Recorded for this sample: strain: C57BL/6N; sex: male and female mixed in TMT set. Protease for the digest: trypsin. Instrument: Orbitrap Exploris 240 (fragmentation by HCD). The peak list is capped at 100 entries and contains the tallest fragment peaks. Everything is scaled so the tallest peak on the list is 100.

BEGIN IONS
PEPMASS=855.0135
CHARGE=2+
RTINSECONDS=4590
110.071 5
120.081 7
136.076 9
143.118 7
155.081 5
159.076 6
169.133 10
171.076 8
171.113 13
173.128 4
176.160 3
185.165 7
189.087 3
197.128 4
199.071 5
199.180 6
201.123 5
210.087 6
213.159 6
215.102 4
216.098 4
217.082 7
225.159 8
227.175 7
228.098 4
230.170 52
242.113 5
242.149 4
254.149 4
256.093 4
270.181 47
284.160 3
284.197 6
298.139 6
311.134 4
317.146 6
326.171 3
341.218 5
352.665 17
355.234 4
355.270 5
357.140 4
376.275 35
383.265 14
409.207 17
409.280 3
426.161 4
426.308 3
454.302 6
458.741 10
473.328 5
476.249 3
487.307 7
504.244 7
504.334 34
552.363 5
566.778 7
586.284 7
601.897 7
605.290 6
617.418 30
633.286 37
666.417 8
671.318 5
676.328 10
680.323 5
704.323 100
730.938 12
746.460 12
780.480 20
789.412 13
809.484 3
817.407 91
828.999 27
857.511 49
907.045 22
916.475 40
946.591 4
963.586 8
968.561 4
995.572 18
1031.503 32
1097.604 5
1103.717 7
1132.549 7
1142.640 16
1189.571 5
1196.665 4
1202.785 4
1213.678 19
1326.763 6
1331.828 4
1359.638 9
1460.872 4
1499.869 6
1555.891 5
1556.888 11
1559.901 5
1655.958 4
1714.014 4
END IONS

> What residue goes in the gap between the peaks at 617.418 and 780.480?
The gap comes to 163.062. The residue that fits is tyrosine (Y), residue mass 163.063.

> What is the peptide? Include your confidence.
GLVLIAFSQYLQK(tmt) (very high)

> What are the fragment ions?
y1	376.28
y2	504.33
y3	617.42
y4	780.48
y6	995.57
y7	1142.64
y8	1213.68
y9	1326.76
b2	171.11
b3	270.18
b4	383.27
y2-NH3	487.31
a2	143.12
a4	355.27
imm(F)	120.08
imm(Y)	136.08
whole tag	230.17

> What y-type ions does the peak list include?
y1, y2, y3, y4, y6, y7, y8 and y9.

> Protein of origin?
Albumin (Alb, P07724), residues 45 to 57.